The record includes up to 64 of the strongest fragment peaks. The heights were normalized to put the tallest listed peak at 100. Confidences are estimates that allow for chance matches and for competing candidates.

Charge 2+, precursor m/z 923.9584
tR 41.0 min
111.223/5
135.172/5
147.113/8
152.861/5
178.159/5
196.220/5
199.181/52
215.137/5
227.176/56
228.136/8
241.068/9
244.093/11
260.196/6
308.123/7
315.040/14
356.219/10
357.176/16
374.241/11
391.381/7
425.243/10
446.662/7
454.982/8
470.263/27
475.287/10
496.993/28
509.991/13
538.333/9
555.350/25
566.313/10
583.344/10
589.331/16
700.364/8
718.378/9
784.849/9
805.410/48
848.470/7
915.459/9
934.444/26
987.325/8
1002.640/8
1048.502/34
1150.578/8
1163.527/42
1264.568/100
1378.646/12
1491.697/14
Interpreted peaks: 147.113 = y1 +K | 260.196 = y2 +L | 374.241 = y3 +N | 475.287 = y4 +T | 589.331 = y5 +N | 718.378 = y6 +E | 805.410 = y7 +S | 934.444 = y8 +E | 1048.502 = y9 +N | 1163.527 = y10 +D | 1264.568 = y11 +T | 1491.697 = y13 +NL | 227.176 = b2 +LL | 356.219 = b3 +E | 470.263 = b4 +N | 583.344 = b5 +L | 700.364 = y6-H2O | 566.313 = b5-NH3 | 199.181 = a2 | 555.350 = a5 | 915.459 = parent-NH3++ | 228.136 = int NL | 244.093 = int EN | 357.176 = int LEN
Candidate peptides:
1. LLENLTDNESENTNLK | very high
Chemical formula: C76H127N21O32 | Monoisotopic mass: 1845.8956 Da | Precursor mass error: +3.6 ppm | Order not fixed by the main ion series: none

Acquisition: In terms of species, the sample is from Homo sapiens. Tandem mass spectra were obtained by HCD.